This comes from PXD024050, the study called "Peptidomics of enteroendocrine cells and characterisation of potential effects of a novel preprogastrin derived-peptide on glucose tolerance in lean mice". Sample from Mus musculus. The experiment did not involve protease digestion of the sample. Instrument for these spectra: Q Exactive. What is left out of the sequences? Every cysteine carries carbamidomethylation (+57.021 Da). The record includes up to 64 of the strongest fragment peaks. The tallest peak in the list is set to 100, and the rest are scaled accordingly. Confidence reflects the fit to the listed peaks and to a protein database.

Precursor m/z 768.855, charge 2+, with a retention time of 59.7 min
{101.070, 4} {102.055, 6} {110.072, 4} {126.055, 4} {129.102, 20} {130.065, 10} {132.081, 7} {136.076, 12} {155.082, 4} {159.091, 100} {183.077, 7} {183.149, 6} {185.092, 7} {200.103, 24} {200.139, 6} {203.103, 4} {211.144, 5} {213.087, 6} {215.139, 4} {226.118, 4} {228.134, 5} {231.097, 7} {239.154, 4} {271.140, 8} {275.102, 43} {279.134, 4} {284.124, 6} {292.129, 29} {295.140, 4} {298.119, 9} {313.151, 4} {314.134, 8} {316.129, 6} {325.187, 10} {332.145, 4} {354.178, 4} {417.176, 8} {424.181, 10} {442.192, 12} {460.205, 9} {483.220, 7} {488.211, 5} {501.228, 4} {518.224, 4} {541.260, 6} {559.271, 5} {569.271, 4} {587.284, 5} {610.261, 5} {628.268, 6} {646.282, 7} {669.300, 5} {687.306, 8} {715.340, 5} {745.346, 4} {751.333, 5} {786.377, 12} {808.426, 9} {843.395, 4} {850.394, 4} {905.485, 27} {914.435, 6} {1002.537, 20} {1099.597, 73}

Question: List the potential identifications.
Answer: AQATEWVGATTEWS
Reliability: confident, 99%

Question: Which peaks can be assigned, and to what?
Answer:
ion	m/z
y2	292.129
y7	751.333
y8	850.394
b2	200.103
b3	271.140
b5	501.228
b6	687.306
b7	786.377
b8	843.395
b9	914.435
b2-NH3	183.077
b4-H2O	354.178
b5-H2O	483.220
b6-H2O	669.300
int. VGA	228.134
int. TTE-H2O	314.134
int. TTE	332.145
int. TEW	417.176
int. ATEW	488.211
int. TTEW	518.224
imm(Q)	101.070
imm(E)	102.055
imm(W)	159.091

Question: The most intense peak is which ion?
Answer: mz=159.091; ion=imm(W); description=the immonium ion of tryptophan

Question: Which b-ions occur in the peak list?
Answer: b2, b3, b5, b6, b7, b8 and b9.

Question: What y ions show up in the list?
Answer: y2, y7 and y8.